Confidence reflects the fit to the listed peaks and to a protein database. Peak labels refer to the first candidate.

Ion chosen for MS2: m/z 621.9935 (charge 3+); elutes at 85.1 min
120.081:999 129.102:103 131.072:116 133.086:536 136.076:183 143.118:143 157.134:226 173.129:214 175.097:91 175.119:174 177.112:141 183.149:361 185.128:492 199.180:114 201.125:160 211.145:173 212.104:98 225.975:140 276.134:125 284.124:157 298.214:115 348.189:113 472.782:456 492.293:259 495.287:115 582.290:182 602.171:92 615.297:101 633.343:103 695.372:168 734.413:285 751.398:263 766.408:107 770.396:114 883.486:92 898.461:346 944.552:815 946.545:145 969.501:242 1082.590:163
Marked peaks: 120.081 [immonium F] | 173.129 [a2] | 175.119 [y1] | 201.125 [b2] | 284.124 [internal-PDA] | 492.293 [y4] | 582.290 [internal-PDAVAQ] | 751.398 [y6] | 898.461 [y7] | 969.501 [y8] | 1082.590 [y9]
First choice: LSPDAVAQLAFQMGFLR
Confidence in the match: high
PTMs: none
Calculated monoisotopic mass: 1862.9713 Da
Share of listed intensity explained: 35%
Cleavages seen: 7 of 16
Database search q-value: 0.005
Measured neutral mass: 1862.959 Da

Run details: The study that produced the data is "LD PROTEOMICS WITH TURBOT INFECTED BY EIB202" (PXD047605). The origin of the sample is Scophthalmus maximus. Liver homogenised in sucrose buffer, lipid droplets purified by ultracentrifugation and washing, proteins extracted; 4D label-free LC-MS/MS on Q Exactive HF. Sample details: material: liver lipid droplets; time: 48 hours post-injection; treatment: PBS injection (control). The digest was prepared with trypsin. Note that the data were acquired on Q Exactive HF with HCD fragmentation.